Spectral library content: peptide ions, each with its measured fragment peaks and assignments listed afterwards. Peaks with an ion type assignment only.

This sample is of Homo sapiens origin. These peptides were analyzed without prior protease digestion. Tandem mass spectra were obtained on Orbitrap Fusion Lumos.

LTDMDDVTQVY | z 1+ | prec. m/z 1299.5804
```text
362.101 100 (DMD internal)
330.165 75 (b3)
477.128 75 (DMDD internal)
691.259 56 (b6)
329.181 45 (VTQ internal)
463.148 44 (TDMD internal)
673.248 44 (b6-H2O)
330.130 37 (DDV internal)
576.238 30 (b5)
772.319 29 (b7-H2O)
790.326 26 (b7)
215.139 25 (b2)
558.225 22 (b5-H2O)
461.169 21 (MDDV internal)
431.176 21 (DDVT internal)
762.332 17 (a7)
187.144 16 (a2)
298.139 15 (DVT-H2O internal)
316.150 15 (DVT internal)
873.366 15 (b8-H2O)
311.171 14 (VTQ-H2O internal)
348.120 14 (TDM internal)
182.081 12 (y1)
891.375 11 (b8)
461.205 11 (b4)
1001.420 11 (b9-H2O)
391.198 9 (y3-H2O)
1019.440 8 (b9)
433.211 8 (a4)
104.053 7 (Imm-M)
```
Match probability: 99%

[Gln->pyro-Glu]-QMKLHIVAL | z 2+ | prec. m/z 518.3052
```text
734.402 100 (b6)
833.470 96 (b7)
621.318 75 (b5)
904.508 61 (b8)
203.139 38 (y2)
706.407 23 (a6)
876.512 21 (a8)
132.102 15 (y1)
593.323 10 (a5)
171.113 9 (VA internal)
484.258 5 (b4)
302.207 4 (y3)
466.248 4 (b4-H2O)
213.160 3 (IV internal)
143.118 3 (VA-CO internal)
251.150 2 (LH internal)
552.353 2 (y5)
364.234 2 (LHI internal)
185.165 2 (IV-CO internal)
793.531 2 (y7)
463.303 2 (LHIV internal)
350.219 2 (HIV internal)
284.197 2 (y3-H2O)
815.460 1 (b7-H2O)
716.389 1 (b6-H2O)
215.085 1 (a2)
665.435 1 (y6)
371.174 1 (b3)
603.306 1 (b5-H2O)
185.128 1 (y2-H2O)
```
Match probability: 99%